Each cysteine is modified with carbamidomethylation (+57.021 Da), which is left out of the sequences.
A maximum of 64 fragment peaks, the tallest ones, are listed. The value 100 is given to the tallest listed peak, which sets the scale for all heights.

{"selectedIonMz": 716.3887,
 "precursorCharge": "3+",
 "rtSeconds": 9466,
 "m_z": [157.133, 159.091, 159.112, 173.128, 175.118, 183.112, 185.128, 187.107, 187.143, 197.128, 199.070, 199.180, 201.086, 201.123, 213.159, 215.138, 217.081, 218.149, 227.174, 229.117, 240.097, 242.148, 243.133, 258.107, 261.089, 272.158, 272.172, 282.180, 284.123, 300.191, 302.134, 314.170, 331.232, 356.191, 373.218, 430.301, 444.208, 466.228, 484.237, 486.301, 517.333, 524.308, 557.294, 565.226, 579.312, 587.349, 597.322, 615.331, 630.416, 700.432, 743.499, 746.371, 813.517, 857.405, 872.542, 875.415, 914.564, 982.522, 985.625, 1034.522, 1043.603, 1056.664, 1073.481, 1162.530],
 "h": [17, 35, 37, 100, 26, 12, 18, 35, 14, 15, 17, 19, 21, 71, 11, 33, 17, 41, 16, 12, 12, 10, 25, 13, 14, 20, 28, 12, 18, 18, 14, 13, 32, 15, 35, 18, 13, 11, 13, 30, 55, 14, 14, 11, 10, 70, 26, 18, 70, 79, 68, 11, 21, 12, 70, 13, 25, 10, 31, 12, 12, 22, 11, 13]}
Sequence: SLAETLMESEALEILSVLAK (99%)
Mods: none | Calculated monoisotopic mass: 2146.1443 Da | Precursor error: -0.0 ppm | Bond coverage: 14 of 19 | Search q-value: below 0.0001 | Protein: Unc-45 myosin chaperone A (UNC45A, A0A671Y9B2) | Location: 883-902 | Measured neutral mass: 2146.144 Da
Fragment matches: 218.149 y2, 331.232 y3, 430.301 y4, 517.333 y5, 630.416 y6, 743.499 y7, 872.542 y8, 985.625 y9, 1056.664 y10, 201.123 b2, 272.158 b3, 615.331 b6, 746.371 b7, 875.415 b8, 1162.530 b11, 183.112 b2-18, 484.237 b5-18, 597.322 b6-18, 857.405 b8-18, 1073.481 b10-18, 173.128 a2, 157.133 int. LA-28, 159.112 int. SV-28, 185.128 int. LA, 187.107 int. SV, 187.143 int. TL-28, 197.128 int. TL-18, 199.070 int. ES-18, 199.180 int. IL-28, 201.086 int. AE, 213.159 int. VL, 215.138 int. TL, 217.081 int. ES, 227.174 int. IL, 243.133 int. LE, 261.089 int. ME, 282.180 int. LSV-18, 284.123 int. AET-18, 300.191 int. LSV, 302.134 int. AET, 314.170 int. LAE

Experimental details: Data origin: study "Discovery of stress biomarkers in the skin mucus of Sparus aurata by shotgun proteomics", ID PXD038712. Origin (species): Sparus aurata. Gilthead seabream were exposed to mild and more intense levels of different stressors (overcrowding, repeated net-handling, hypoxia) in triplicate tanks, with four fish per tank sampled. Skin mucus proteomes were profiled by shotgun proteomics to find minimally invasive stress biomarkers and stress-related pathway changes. Recorded for this sample: material: skin mucus; treatment: hypoxia. Proteins were subjected to digestion with trypsin. Measured on Q Exactive.